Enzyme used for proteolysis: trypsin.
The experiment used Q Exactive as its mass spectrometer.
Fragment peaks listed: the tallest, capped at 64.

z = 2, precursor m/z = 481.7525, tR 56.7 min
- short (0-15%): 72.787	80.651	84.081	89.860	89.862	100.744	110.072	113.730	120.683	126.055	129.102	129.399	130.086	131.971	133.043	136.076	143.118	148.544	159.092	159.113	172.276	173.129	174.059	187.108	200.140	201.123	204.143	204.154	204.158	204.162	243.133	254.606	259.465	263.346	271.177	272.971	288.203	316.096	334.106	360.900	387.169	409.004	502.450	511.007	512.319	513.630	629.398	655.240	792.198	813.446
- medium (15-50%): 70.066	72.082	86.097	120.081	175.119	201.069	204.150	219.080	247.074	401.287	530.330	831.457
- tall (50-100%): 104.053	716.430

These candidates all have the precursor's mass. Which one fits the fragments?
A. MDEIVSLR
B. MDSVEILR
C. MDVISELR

Final answer: B, MDSVEILR. The b and y ion matches total 5 for A, 9 for B and 5 for C.

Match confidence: high, 99%
What each peak is: {"72.082": "imm. V", "86.097": "imm. L/I", "104.053": "imm. M", "159.113": "int SV-CO", "175.119": "y1", "187.108": "int SV", "219.080": "a2", "243.133": "int EI", "247.074": "b2", "271.177": "y2-NH3", "288.203": "y2", "316.096": "b3-H2O", "334.106": "b3", "401.287": "y3", "512.319": "y4-H2O", "530.330": "y4", "629.398": "y5", "716.430": "y6", "813.446": "y7-H2O", "831.457": "y7"}